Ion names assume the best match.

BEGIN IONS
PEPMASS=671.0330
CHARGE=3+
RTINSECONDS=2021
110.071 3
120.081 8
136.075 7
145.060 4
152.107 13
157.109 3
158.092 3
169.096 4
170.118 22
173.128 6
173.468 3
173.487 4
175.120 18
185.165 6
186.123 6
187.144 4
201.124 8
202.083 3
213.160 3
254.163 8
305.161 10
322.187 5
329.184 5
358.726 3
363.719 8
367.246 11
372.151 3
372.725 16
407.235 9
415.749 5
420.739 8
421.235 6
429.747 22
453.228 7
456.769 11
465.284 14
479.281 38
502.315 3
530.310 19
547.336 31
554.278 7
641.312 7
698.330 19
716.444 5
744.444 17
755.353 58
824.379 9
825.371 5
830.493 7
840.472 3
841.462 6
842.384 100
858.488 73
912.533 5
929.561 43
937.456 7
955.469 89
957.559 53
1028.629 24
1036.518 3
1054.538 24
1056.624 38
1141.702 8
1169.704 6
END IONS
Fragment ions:
175.120,y1
322.187,y2
453.228,y3
554.278,y4
641.312,y5
698.330,y6
755.353,y7
842.384,y8
955.469,y9
1054.538,y10
254.163,b2
367.246,b3
530.310,b4
744.444,b5
372.725,b5^2
858.488,b6
429.747,b6^2
957.559,b7
479.281,b7^2
1056.624,b8
1169.704,b9
157.109,y1-H2O
158.092,y1-NH3
305.161,y2-NH3
824.379,y8-H2O
937.456,y9-H2O
1036.518,y10-H2O
363.719,b5-H2O^2
840.472,b6-H2O
841.462,b6-NH3
420.739,b6-H2O^2
421.235,b6-NH3^2
502.315,a4
716.444,a5
830.493,a6
929.561,a7
1028.629,a8
145.060,int(SG)
173.128,int(LS-CO)
185.165,int(VL-CO)
201.124,int(LS)
202.083,int(SGG)
213.160,int(VL)
329.184,int(K(+86.04)N)
120.081,imm F
136.075,imm Y
Top candidate: RPLYK(+86.04)NVVLSGGSTMFR, probability 90%
Mods: hydroxyisobutyrylation on K5
Mass error: +2.5 ppm
Intensity explained: 84%
Protein's organism: Mus musculus
Measured neutral mass: 2010.077 Da
Stretches of unproven order: R1-P2

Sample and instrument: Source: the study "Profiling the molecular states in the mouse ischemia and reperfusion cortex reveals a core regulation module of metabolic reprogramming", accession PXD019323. Sample species: Mus musculus. The study examines how lactate accumulating during the ischemia stage of ischemic stroke affects brain injury through protein lysine lactylation. Label-free proteome and lactylproteome profiling compared mouse ischemic cortex from sham mice, mice after 6 h ischemia, and mice after 1.5 h ischemia plus 24 h reperfusion, with three replicates per group. Digestion was done with trypsin. Acquired on Q Exactive Plus with HCD.